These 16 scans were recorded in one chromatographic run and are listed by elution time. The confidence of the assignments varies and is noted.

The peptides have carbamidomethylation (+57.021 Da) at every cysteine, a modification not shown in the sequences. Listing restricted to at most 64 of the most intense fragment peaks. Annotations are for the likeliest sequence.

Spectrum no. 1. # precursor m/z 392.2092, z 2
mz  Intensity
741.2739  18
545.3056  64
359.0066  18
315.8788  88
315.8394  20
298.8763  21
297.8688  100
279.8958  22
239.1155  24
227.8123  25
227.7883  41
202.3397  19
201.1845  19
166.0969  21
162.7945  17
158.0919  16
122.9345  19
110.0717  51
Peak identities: 110.0717 is Imm-H, 158.0919 is y1-17, 239.1155 is b2, 545.3056 is y5
Rank 1: HTPVSSR - about even, 60%

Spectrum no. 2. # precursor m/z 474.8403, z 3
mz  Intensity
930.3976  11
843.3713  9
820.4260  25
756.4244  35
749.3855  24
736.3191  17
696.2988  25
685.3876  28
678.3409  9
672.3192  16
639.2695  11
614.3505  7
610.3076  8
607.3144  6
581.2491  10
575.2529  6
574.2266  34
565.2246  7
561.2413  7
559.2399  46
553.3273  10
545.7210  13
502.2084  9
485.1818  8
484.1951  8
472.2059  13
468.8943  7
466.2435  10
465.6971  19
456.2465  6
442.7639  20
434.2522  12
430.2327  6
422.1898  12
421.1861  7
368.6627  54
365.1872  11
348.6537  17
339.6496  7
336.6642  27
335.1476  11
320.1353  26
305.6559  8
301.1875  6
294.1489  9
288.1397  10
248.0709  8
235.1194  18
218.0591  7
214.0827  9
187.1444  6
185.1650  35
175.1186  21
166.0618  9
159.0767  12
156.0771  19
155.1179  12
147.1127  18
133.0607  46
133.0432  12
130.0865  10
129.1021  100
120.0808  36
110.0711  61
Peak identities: 110.0711 is Imm-H, 120.0808 is Imm-F, 133.0432 is Imm-C(cam), 175.1186 is y1, 248.0709 is a2, 335.1476 is y2, 339.6496 is y5-18(2+), 348.6537 is y5(2+), 422.1898 is y6(2+), 465.6971 is y7(2+), 472.2059 is y3, 545.7210 is y8(2+), 559.2399 is y4, 565.2246 is y9-18(2+), 574.2266 is y9(2+), 696.2988 is y5, 843.3713 is y6, 930.3976 is y7
Rank 1: DCGCSFHSHCR - almost certain, 99%
Modifications: only the fixed ones; Elemental formula: C54H79N21O19S3; Intensity explained: 32%; Bond coverage: 9 of 10; Source protein: Multiple epidermal growth factor-like domains protein 8 (Megf8, P60882); Location: 1162-1172; Stretches of unproven order: D1-C2
Looks chimeric with: KAAALEAM(+15.99)K, 2+, precursor 474.76. Ions: 147.1127 is y1, 294.1489 is y2, 365.1872 is y3, 607.3144 is y5, 749.3855 is y7, 820.4260 is y8

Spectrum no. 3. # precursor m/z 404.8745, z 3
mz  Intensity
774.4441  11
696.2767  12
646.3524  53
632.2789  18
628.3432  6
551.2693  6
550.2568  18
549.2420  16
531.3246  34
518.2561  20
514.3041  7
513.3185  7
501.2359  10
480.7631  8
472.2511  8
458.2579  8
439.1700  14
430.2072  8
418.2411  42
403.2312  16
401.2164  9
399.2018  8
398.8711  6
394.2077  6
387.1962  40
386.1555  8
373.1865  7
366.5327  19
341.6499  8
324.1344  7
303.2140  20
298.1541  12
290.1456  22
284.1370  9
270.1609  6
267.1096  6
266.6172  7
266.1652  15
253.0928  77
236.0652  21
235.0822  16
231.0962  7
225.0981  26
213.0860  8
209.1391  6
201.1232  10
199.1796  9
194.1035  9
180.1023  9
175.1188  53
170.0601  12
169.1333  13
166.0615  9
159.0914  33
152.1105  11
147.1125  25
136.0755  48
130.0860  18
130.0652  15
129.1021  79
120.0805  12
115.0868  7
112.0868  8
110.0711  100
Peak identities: 110.0711 is Imm-H, 112.0868 is Imm-R-17, 129.1021 is y1-18, 130.0860 is y1-17, 147.1125 is y1, 152.1105 is y2(2+), 159.0914 is Imm-W, 225.0981 is a2, 235.0822 is b2-18, 253.0928 is b2, 266.1652 is y4(2+), 284.1370 is b4(2+), 303.2140 is y2, 341.6499 is b5(2+), 366.5327 is y8(3+), 398.8711 is precursor-18(3+), 399.2018 is precursor-17(3+), 401.2164 is y3-17, 418.2411 is y3, 430.2072 is WKD internal, 439.1700 is b3, 472.2511 is y7-17(2+), 480.7631 is y7(2+), 513.3185 is y4-18, 531.3246 is y4, 628.3432 is y5-18, 646.3524 is y5, 774.4441 is y6
Rank 1: DHWKDLDRK - almost certain, 99%
Modifications: none; Elemental formula: C53H81N17O16; Intensity explained: 57%; Bond coverage: 8 of 8; Source protein: Eukaryotic translation initiation factor 4B (Eif4b, Q8BGD9); Location: 554-562; Stretches of unproven order: none

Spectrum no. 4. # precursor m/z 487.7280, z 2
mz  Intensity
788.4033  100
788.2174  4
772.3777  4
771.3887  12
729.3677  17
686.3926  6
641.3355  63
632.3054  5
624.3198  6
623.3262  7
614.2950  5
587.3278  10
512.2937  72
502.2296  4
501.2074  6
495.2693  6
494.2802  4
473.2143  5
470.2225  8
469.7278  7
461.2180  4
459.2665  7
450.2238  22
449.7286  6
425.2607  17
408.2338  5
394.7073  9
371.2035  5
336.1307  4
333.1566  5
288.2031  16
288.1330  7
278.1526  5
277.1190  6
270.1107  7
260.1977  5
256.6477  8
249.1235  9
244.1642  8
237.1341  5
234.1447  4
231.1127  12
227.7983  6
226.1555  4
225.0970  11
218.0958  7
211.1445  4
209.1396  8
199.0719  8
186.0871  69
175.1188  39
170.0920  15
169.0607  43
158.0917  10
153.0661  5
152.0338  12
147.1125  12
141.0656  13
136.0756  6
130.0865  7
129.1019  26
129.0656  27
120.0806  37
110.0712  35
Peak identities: 110.0712 is Imm-H, 129.1019 is y1-18, 130.0865 is y1-17, 147.1125 is y1, 218.0958 is a2, 234.1447 is y2, 371.2035 is y3, 473.2143 is b5, 729.3677 is y7
Rank 1: NMGGLMHSK - highly likely, 90%
Modifications: none; Elemental formula: C39H67N13O12S2; Intensity explained: 13%; Bond coverage: 5 of 8; Source protein: OTU domain-containing protein 7B (Otud7b, B2RUR8); Location: 520-528; Stretches of unproven order: N1-M2, G3-L5
Looks chimeric with: GQFESHLR, 2+, precursor 487.25. Ions: 175.1188 is y1, 186.0871 is b2, 288.2031 is y2, 333.1566 is b3, 425.2607 is y3, 512.2937 is y4, 641.3355 is y5, 788.4033 is y6

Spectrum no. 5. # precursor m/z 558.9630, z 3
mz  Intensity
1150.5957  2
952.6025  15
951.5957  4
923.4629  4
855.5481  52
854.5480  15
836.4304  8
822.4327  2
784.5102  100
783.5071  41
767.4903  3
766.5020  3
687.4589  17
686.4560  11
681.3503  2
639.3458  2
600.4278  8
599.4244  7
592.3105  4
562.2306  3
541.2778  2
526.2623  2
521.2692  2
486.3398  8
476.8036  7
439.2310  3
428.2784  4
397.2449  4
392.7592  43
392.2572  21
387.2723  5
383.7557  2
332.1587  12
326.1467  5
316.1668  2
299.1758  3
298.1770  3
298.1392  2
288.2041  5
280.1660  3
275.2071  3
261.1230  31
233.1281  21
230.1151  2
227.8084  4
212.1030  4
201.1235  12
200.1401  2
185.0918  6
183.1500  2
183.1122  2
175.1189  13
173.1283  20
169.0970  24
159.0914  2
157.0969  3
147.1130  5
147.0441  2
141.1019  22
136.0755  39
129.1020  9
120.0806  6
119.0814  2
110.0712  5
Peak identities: 120.0806 is Imm-F, 129.1020 is y1-18, 147.1130 is y1, 173.1283 is a2, 183.1122 is b2-18, 201.1235 is b2, 275.2071 is y2, 521.2692 is y4, 592.3105 is y5, 639.3458 is b6, 681.3503 is y12(2+), 822.4327 is b8-17, 836.4304 is y7, 923.4629 is y8, 1150.5957 is y10
Rank 1: TVLPNNLSPFAMDKK - highly likely, 90%
Modifications: none; Elemental formula: C75H123N19O22S; Intensity explained: 12%; Bond coverage: 10 of 14; Source protein: Histone acetyltransferase p300 (Ep300, B2RWS6); Location: 279-293; Stretches of unproven order: T1-V2, P4-N5, P9-F10, M12-D13
Looks chimeric with: YPAPSLVIVR, 2+, precursor 557.83. Ions: 175.1189 is y1, 261.1230 is b2, 332.1587 is b3, 387.2723 is y3, 486.3398 is y4, 599.4244 is y5, 686.4560 is y6, 783.5071 is y7, 854.5480 is y8, 951.5957 is y9

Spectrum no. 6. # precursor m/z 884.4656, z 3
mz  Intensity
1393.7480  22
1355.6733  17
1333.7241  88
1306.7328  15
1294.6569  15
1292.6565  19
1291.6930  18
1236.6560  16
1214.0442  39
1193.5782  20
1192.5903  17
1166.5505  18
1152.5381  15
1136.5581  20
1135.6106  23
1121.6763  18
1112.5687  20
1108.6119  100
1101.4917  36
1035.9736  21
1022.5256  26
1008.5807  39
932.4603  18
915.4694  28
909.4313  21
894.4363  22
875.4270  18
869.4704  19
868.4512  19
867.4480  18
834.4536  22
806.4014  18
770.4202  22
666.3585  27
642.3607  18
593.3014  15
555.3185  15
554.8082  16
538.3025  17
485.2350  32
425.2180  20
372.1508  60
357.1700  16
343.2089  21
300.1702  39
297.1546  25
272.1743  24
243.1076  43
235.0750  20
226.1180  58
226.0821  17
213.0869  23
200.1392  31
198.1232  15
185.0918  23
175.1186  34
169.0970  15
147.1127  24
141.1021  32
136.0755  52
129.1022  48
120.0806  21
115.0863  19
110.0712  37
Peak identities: 175.1186 is y1, 226.0821 is b2-17, 243.1076 is b2, 297.1546 is PAQ internal, 343.2089 is y3, 372.1508 is b3, 485.2350 is b4, 554.8082 is y11(2+), 593.3014 is PAPAQQ internal, 642.3607 is y6, 666.3585 is PAQQLQ internal, 770.4202 is y7, 869.4704 is y8, 932.4603 is b9-17, 1108.6119 is y11, 1236.6560 is y12, 1333.7241 is y13
Rank 1: NQELPAPAQQLQPQPAAVQGLEPAR - highly likely, 90%
Modifications: none; Elemental formula: C115H187N35O37; Intensity explained: 34%; Bond coverage: 11 of 24; Source protein: GDT1 family protein (Tmem165, B2RUD1); Location: 43-67; Stretches of unproven order: N1-Q2, P5-Q12, P15-A17, G20-E22, P23-A24

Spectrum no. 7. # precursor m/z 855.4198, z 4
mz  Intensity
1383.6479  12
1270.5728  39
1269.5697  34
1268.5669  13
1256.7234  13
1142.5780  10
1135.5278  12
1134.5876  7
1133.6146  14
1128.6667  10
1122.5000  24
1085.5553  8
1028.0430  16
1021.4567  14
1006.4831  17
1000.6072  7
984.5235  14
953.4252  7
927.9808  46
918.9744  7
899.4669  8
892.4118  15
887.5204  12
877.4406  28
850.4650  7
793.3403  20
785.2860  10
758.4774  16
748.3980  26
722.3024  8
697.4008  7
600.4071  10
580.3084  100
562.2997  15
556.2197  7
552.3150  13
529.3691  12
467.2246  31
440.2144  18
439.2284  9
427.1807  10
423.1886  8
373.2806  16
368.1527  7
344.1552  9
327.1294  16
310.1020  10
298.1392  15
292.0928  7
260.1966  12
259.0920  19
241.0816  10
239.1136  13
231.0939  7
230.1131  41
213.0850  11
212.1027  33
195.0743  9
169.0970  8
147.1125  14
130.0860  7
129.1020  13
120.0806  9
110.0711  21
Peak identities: 110.0711 is Imm-H, 129.1020 is y1-18, 130.0860 is y1-17, 147.1125 is y1, 169.0970 is PA internal, 230.1131 is SAA internal, 239.1136 is b2, 241.0816 is EE-18 internal, 259.0920 is EE internal, 260.1966 is y2, 298.1392 is PAE internal, 368.1527 is b3, 373.2806 is y3, 427.1807 is PAEE internal, 439.2284 is b8(2+), 467.2246 is b4, 529.3691 is y5, 552.3150 is a5, 562.2997 is b5-18, 580.3084 is b5, 600.4071 is y6, 748.3980 is b7, 758.4774 is y8, 877.4406 is b8, 887.5204 is y9, 899.4669 is y19(2+), 918.9744 is y20-18(2+), 927.9808 is y20(2+), 984.5235 is y21(2+), 1000.6072 is y10, 1006.4831 is b9, 1028.0430 is y22(2+), 1085.5553 is y23(2+), 1128.6667 is y12, 1135.5278 is b10, 1142.5780 is y24(2+), 1256.7234 is y14
Rank 1: HTEVLPAEEENDSLGTESSHGAGALESAAGVLIK - almost certain, 99%
Modifications: none; Elemental formula: C144H232N40O56; Intensity explained: 63%; Bond coverage: 23 of 33; Source protein: Enhancer of mRNA-decapping protein 4 (Edc4, Q3UJB9); Location: 474-507; Stretches of unproven order: H1-T2, P6-A7, T16-H20, G21-A22, G23-A24, S27-A28, G30-V31
Looks chimeric with: NPDIFTEVANCCIR, 2+, precursor 854.89. Ions: 212.1027 is b2, 327.1294 is b3, 440.2144 is b4, 722.3024 is y5, 793.3403 is y6, 892.4118 is y7, 1021.4567 is y8, 1122.5000 is y9, 1269.5697 is y10

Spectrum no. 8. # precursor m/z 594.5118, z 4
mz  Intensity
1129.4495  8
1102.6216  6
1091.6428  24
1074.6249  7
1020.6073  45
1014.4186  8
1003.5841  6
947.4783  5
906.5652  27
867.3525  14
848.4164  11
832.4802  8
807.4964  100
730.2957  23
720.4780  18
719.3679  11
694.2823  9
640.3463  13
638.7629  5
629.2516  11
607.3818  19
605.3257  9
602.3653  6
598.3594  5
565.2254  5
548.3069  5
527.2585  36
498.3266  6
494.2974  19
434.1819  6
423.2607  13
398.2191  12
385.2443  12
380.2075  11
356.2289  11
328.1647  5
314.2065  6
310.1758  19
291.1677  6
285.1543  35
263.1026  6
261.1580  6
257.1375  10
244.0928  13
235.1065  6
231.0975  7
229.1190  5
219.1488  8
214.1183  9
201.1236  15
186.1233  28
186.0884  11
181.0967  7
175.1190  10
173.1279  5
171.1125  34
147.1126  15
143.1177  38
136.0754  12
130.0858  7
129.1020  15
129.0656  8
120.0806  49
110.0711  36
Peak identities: 110.0711 is Imm-H, 120.0806 is Imm-F, 136.0754 is Imm-Y, 175.1190 is y1, 257.1375 is a2, 380.2075 is b3-18, 398.2191 is b3, 434.1819 is y6(2+), 527.2585 is b4, 565.2254 is y8(2+), 629.2516 is y4, 638.7629 is y9(2+), 640.3463 is b5, 694.2823 is y10-17(2+), 730.2957 is y5, 867.3525 is y6, 1014.4186 is y7, 1129.4495 is y8
Rank 1: HFIEITDDQFDFHTYCMR - more likely than not, 70% or HFLEITDDQFDFHTYCMR - less likely, 30%
These differ only by I and L, which have the same mass.
Looks chimeric with: GADFLVTEVENGGSLGSK, 3+, precursor 593.96. Ions: 129.0656 is b2, 147.1126 is y1, 244.0928 is b3, 605.3257 is y7, 719.3679 is y8, 947.4783 is y10

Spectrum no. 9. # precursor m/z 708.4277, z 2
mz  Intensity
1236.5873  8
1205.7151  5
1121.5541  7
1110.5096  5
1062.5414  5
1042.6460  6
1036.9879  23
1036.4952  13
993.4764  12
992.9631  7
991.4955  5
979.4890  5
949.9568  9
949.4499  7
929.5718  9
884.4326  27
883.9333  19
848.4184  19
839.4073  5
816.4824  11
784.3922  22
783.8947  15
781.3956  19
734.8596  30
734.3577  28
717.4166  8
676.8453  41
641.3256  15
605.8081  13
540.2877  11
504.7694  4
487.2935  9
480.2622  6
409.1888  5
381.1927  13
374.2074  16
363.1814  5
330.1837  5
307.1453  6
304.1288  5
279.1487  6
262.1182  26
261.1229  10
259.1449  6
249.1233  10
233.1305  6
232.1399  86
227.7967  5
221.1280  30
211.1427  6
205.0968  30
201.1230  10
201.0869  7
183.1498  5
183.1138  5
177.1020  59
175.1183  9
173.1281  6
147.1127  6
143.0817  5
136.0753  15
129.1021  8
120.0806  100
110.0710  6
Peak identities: 129.1021 is y1-18, 136.0753 is Imm-Y, 147.1127 is y1, 183.1498 is a2, 211.1427 is b2, 374.2074 is b3, 487.2935 is b4, 717.4166 is y7, 816.4824 is y8, 929.5718 is y9, 1042.6460 is y10, 1205.7151 is y11
Rank 1: LPYLLVGDSVVLK - highly likely, 90%
Modifications: none; Elemental formula: C68H114N14O18; Intensity explained: 11%; Bond coverage: 6 of 12; Source protein: Protein O-glucosyltransferase 2 (Poglut2, Q9JHP7); Location: 377-389; Stretches of unproven order: L1-P2, G7-L12

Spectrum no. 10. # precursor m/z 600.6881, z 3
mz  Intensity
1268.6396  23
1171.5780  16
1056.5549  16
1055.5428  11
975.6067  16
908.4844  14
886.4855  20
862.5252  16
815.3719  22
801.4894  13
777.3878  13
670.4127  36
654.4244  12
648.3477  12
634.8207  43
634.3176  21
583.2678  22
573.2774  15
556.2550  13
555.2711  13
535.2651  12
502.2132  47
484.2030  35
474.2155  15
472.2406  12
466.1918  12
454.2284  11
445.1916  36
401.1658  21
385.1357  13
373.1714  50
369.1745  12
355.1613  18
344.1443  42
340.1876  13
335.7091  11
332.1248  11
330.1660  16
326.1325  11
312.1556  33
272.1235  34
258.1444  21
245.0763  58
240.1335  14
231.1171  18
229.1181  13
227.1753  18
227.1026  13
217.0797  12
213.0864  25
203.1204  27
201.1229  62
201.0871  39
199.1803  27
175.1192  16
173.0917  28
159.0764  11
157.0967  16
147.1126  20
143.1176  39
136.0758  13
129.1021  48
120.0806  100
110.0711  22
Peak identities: 120.0806 is Imm-F, 129.1021 is y1-18, 147.1126 is y1, 201.1229 is y2-17, 335.7091 is y6(2+), 340.1876 is b3-17, 654.4244 is b6, 670.4127 is y6, 801.4894 is b7, 886.4855 is y8
Rank 1: VKELLAFLSEPEILAK - highly likely, 90%
Modifications: none; Elemental formula: C85H142N18O24; Intensity explained: 22%; Bond coverage: 5 of 15; Source protein: RAB7A-interacting MON1-CCZ1 complex subunit 1 (Rimoc1, Q8BR90); Location: 96-111; Stretches of unproven order: V1-A6, S9-E10, P11-A15

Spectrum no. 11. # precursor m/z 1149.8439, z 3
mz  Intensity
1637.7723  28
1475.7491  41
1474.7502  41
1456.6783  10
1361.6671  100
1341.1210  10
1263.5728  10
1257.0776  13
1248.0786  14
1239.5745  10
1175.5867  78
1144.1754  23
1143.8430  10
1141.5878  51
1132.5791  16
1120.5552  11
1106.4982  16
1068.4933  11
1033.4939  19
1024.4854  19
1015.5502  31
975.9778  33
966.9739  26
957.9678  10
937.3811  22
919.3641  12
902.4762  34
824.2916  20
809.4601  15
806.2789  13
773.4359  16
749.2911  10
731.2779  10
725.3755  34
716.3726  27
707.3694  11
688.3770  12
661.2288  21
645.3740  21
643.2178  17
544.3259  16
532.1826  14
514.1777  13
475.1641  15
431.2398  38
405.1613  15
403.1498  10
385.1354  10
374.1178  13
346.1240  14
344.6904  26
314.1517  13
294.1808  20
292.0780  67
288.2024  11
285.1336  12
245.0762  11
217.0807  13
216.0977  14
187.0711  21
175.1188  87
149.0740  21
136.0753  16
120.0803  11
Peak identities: 120.0803 is Imm-F, 175.1188 is y1, 292.0780 is b2, 344.6904 is y5(2+), 405.1613 is b3, 688.3770 is y5, 716.3726 is y11-18(2+), 725.3755 is y11(2+), 731.2779 is b6-18, 749.2911 is b6, 966.9739 is y16-18(2+), 975.9778 is y16(2+), 1024.4854 is y17-18(2+), 1033.4939 is y17(2+), 1143.8430 is precursor-18(3+), 1144.1754 is precursor-17(3+), 1248.0786 is y22-18(2+), 1257.0776 is y22(2+), 1341.1210 is y23-18(2+)
Rank 1: MCINTEWGAFGDDGSLEDIRTEFDRELDR - highly likely, 90%
Modifications: only the fixed ones; Elemental formula: C145H219N41O53S2; Intensity explained: 33%; Bond coverage: 9 of 28; Source protein: Hexokinase-1 (Hk1, P17710); Location: 311-339; Stretches of unproven order: M1-C2, N4-E6, G8-D12, G14-D18, I19-D24, R25-D28
Looks chimeric with: GETDEEYLWCIEQTLHFK, 2+, precursor 1149.52. Ions: 187.0711 is b2, 294.1808 is y2, 431.2398 is y3, 544.3259 is y4, 645.3740 is y5, 661.2288 is b6, 824.2916 is b7, 902.4762 is y7, 937.3811 is b8, 1015.5502 is y8, 1175.5867 is y9, 1361.6671 is y10, 1474.7502 is y11

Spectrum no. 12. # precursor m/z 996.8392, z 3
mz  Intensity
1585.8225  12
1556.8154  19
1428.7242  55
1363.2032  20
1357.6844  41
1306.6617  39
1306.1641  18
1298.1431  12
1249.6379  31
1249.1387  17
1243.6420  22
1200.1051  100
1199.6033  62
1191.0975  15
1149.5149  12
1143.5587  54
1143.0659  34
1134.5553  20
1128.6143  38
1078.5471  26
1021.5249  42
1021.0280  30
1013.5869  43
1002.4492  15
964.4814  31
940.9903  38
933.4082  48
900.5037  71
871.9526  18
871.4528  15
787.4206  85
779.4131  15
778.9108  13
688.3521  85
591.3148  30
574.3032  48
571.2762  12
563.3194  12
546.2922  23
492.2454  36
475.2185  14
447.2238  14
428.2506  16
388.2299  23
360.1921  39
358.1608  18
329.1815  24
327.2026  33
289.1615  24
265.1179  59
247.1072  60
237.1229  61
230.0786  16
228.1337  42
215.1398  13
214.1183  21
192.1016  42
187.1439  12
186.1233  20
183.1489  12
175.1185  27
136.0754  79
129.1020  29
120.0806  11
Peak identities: 136.0754 is Imm-Y, 175.1185 is y1, 186.1233 is NV-28 internal, 187.1439 is TL-28 internal, 214.1183 is NV internal, 215.1398 is TL internal, 228.1337 is LN internal, 230.0786 is ND internal, 237.1229 is a2, 247.1072 is b2-18, 265.1179 is b2, 289.1615 is y2, 327.2026 is LNV internal, 329.1815 is TLN internal, 358.1608 is LED internal, 360.1921 is b3-18, 388.2299 is y3, 428.2506 is TLNV internal, 475.2185 is b4-17, 492.2454 is b4, 563.3194 is a5, 574.3032 is y4, 591.3148 is b5, 688.3521 is y5, 778.9108 is y13(2+), 779.4131 is y13(2+)+i, 787.4206 is y6, 871.4528 is y15(2+), 871.9526 is y15(2+)+i, 900.5037 is y7, 964.4814 is y17(2+), 1013.5869 is y8, 1021.0280 is y18(2+), 1021.5249 is y18(2+)+i, 1078.5471 is y19(2+), 1128.6143 is y9, 1134.5553 is y20-17(2+), 1143.0659 is y20(2+), 1143.5587 is y20(2+)+i, 1191.0975 is y21-17(2+), 1199.6033 is y21(2+), 1200.1051 is y21(2+)+i, 1243.6420 is y10, 1249.1387 is y22(2+), 1249.6379 is y22(2+)+i, 1306.1641 is y23(2+), 1306.6617 is y23(2+)+i, 1357.6844 is y11, 1428.7242 is y12, 1556.8154 is y13
Rank 1: YTLNVLEDLGEGQKANDDIIVNWVNR - almost certain, 99%
Modifications: none; Elemental formula: C131H206N36O44; Intensity explained: 85%; Bond coverage: 22 of 25; Source protein: Plastin-3 (Pls3, Q99K51); Location: 505-530; Stretches of unproven order: Y1-T2, G10-E11, G12-Q13

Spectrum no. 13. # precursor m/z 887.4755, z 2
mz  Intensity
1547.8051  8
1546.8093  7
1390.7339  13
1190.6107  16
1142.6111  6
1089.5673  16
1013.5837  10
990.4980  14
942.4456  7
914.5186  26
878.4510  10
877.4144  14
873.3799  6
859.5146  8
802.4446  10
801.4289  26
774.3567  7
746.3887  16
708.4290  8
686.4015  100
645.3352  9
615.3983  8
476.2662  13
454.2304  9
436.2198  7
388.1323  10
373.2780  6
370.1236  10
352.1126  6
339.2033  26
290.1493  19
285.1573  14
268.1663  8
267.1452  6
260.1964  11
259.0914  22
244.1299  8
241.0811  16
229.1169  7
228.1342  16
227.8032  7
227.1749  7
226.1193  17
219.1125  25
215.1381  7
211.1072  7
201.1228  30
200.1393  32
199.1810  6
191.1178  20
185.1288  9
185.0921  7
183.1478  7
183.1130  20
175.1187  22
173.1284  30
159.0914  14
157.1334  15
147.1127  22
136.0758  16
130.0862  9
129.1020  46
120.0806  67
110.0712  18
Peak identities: 129.1020 is y1-18, 130.0862 is y1-17, 147.1127 is y1, 200.1393 is a2, 211.1072 is b2-17, 228.1342 is b2, 260.1964 is y2, 267.1452 is b3-18, 285.1573 is b3, 373.2780 is y3, 454.2304 is b5-17, 859.5146 is y7, 1089.5673 is y9, 1190.6107 is y10, 1390.7339 is y12, 1546.8093 is y14, 1547.8051 is y14+i
Rank 1: QVGVSLTDDLMNQLLK - almost certain, 99%
Modifications: none; Elemental formula: C76H132N20O26S; Intensity explained: 24%; Bond coverage: 9 of 15; Source protein: FAST kinase domain-containing protein 5, mitochondrial (Fastkd5, Q7TMV3); Location: 619-634; Stretches of unproven order: Q1-V2, S5-L6, L10-Q13

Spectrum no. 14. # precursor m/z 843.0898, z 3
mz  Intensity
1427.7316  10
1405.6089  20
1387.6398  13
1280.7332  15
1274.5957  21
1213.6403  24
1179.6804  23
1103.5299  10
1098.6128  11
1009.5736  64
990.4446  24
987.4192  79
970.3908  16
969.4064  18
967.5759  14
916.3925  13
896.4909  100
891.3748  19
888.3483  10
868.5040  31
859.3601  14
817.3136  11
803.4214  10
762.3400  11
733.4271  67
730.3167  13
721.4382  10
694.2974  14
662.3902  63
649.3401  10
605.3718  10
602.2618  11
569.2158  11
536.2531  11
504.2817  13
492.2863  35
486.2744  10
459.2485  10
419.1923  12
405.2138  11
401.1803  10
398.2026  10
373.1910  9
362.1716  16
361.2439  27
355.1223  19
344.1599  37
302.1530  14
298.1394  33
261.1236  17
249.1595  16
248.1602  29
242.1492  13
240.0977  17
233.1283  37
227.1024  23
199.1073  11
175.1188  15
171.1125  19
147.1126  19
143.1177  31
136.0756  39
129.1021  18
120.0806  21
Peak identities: 129.1021 is y1-18, 136.0756 is Imm-Y, 143.1177 is a2, 147.1126 is y1, 171.1125 is b2, 233.1283 is PY-28 internal, 242.1492 is AGI internal, 248.1602 is y2, 261.1236 is PY internal, 302.1530 is GIM internal, 344.1599 is PYT-18 internal, 361.2439 is y3, 362.1716 is PYT internal, 373.1910 is AGIM internal, 405.2138 is LYAG internal, 419.1923 is PYTG internal, 492.2863 is y4, 602.2618 is b6, 605.3718 is y5, 662.3902 is y6, 730.3167 is b7, 733.4271 is y7, 859.3601 is b8, 896.4909 is y8, 969.4064 is b10-18, 970.3908 is b10-17, 987.4192 is b10, 1009.5736 is y9, 1179.6804 is y11, 1280.7332 is y12, 1405.6089 is b14
Rank 1: AVDGMQQEGAPYTGILYAGIMLTK - almost certain, 99%
Modifications: none; Elemental formula: C112H179N27O35S2; Intensity explained: 65%; Bond coverage: 17 of 23; Source protein: Trifunctional purine biosynthetic protein adenosine-3 (Gart, Q64737); Location: 258-281; Stretches of unproven order: A1-V2, D3-Q6, G9-A10, P11-Y12

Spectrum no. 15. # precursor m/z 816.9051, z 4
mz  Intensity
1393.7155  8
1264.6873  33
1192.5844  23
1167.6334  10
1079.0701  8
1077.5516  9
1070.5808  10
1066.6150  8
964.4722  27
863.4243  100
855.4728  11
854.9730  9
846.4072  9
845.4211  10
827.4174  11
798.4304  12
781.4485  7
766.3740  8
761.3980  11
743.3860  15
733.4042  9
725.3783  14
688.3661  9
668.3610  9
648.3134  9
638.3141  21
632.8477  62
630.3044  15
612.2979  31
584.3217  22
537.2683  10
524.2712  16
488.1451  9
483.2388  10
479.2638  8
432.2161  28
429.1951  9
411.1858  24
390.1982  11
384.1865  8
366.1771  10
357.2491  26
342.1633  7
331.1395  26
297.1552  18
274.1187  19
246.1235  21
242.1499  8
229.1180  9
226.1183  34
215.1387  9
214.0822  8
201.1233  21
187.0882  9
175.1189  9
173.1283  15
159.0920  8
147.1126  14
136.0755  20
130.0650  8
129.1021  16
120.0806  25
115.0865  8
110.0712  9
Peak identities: 110.0712 is Imm-H, 120.0806 is Imm-F, 129.1021 is y1-18, 136.0755 is Imm-Y, 147.1126 is y1, 668.3610 is y5, 781.4485 is y6, 798.4304 is y14(2+), 854.9730 is y15(2+), 855.4728 is y15(2+)+i, 1066.6150 is y9, 1079.0701 is y19(2+)
Rank 1: NFCVMQSQIGYDILAEDTITALLHNNRK - highly likely, 90%
Modifications: only the fixed ones; Elemental formula: C141H226N40O45S2; Intensity explained: 14%; Bond coverage: 7 of 27; Source protein: Inositol 1,4,5-trisphosphate-gated calcium channel ITPR2 (Itpr2, Q9Z329); Location: 577-604; Stretches of unproven order: N1-I9, G10-I13, A15-I19, T20-L22, H24-R27

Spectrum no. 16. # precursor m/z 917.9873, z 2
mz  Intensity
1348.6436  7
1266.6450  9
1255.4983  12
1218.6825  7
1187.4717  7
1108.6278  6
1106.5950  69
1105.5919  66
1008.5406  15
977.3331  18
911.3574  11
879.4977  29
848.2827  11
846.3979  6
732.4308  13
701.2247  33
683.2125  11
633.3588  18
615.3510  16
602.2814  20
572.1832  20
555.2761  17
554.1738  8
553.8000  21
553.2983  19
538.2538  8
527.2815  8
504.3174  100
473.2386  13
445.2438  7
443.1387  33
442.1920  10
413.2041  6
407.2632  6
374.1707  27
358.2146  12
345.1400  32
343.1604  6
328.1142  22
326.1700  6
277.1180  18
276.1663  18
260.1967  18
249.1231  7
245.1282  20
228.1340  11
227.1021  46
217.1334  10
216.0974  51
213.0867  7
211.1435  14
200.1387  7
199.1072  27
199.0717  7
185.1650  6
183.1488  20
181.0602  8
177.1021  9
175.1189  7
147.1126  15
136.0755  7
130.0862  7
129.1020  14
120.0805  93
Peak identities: 136.0755 is Imm-Y, 175.1189 is y1, 200.1387 is a2, 228.1340 is b2, 343.1604 is b3, 1266.6450 is y11
Rank 1: VQDLISYVVNMGLIDR - about even, 55% or PLELQVM(+15.99)ESSVLSKMK - less likely, 15%
More than one peptide fits the precursor and some of the fragments.

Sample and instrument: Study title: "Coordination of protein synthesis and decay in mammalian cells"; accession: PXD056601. Source species: Mus musculus. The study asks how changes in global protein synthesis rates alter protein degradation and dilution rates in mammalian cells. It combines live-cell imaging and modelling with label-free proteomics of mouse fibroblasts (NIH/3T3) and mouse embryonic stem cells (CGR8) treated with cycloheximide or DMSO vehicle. Proteins were digested with trypsin. Fragmentation by HCD; spectra measured on Orbitrap Exploris 480.